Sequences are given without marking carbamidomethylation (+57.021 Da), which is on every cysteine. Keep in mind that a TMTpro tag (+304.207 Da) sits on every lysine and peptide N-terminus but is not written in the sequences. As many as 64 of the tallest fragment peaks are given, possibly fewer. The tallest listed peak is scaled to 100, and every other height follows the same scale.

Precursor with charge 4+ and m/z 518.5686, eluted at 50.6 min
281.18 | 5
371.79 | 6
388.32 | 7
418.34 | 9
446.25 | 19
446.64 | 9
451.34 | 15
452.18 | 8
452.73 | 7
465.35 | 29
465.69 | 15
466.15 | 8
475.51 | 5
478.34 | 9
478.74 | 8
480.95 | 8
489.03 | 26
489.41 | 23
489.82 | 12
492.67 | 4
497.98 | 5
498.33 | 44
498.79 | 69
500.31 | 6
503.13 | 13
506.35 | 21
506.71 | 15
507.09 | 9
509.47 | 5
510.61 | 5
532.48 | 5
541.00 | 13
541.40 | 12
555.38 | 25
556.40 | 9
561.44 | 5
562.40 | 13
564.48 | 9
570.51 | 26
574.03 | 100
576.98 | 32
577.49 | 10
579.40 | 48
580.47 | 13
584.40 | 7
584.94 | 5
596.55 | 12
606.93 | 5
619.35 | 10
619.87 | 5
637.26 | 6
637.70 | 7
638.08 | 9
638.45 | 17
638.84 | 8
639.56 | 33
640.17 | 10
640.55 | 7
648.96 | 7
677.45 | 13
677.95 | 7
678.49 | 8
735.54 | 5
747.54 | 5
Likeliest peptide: LHYGEKGVQK 99%
Cleavages seen: 8 of 9 | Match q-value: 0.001 | Measured neutral mass: 2070.245 Da
Annotation: [(418.34, "b1"), (451.34, "y1"), (452.73, "b5++"), (498.79, "b8+++"), (555.38, "b2"), (556.40, "b2 isotope"), (562.40, "y2-NH3"), (579.40, "y2"), (580.47, "y2 isotope"), (584.40, "y5++"), (648.96, "y6++"), (677.45, "y7++"), (735.54, "y4")]

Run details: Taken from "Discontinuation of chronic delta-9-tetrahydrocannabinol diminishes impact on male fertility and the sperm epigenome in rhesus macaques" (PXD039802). Source organism: Macaca mulatta. Enzymatic digestion was performed using trypsin. The measurements were made on Orbitrap Fusion. Fragments were measured at unit resolution, so match them within 0.5 m/z.